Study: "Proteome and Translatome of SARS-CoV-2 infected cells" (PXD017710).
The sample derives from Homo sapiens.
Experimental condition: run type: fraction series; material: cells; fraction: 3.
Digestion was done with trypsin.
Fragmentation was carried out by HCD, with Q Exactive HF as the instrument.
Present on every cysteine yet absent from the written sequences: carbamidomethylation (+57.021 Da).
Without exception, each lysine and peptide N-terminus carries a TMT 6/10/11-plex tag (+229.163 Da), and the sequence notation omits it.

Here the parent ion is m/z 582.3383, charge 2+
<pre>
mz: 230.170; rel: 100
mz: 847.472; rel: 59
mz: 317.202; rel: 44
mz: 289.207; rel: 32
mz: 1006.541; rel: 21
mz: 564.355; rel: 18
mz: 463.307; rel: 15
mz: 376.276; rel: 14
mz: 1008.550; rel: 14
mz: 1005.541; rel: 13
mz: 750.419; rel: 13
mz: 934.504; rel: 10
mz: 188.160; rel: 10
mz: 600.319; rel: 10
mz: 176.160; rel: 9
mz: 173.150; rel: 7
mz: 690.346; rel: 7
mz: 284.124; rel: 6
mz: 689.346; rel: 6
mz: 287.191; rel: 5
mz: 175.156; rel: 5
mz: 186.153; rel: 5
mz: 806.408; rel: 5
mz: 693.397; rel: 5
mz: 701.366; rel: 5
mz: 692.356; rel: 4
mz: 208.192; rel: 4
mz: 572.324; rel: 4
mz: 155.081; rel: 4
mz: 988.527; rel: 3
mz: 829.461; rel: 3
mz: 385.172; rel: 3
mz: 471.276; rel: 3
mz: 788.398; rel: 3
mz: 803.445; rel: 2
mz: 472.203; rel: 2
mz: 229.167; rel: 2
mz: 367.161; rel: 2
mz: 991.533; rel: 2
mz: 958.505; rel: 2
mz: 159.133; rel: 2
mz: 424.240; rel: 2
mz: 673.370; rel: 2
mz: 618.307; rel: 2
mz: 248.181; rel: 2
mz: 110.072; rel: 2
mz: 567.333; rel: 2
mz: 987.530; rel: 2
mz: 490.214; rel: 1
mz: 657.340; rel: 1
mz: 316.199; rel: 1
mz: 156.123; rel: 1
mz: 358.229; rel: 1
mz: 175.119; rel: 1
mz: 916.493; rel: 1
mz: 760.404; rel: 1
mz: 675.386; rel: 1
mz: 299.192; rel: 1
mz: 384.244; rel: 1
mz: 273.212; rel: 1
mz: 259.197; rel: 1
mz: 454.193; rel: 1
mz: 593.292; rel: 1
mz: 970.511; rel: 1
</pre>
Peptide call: SPGETSK
Confidence: 90%
Close rivals: none found
Calculated monoisotopic mass: 1162.6599 Da
Backbone bonds with an ion: 6 of 6
Precursor neutral mass: 1162.662 Da
Order not shown by the fragments: none
Fragment ions: 376.276 [y1], 463.307 [y2], 564.355 [y3], 693.397 [y4], 750.419 [y5], 847.472 [y6], 424.240 [y6++], 317.202 [b1], 471.276 [b3], 600.319 [b4], 701.366 [b5], 788.398 [b6], 675.386 [y4-H2O], 829.461 [y6-H2O], 289.207 [a1], 572.324 [a4], 673.370 [a5], 760.404 [a6], 155.081 [PG internal], 284.124 [PGE internal], 385.172 [PGET internal], 472.203 [PGETS internal], 230.170 [cleaved tag]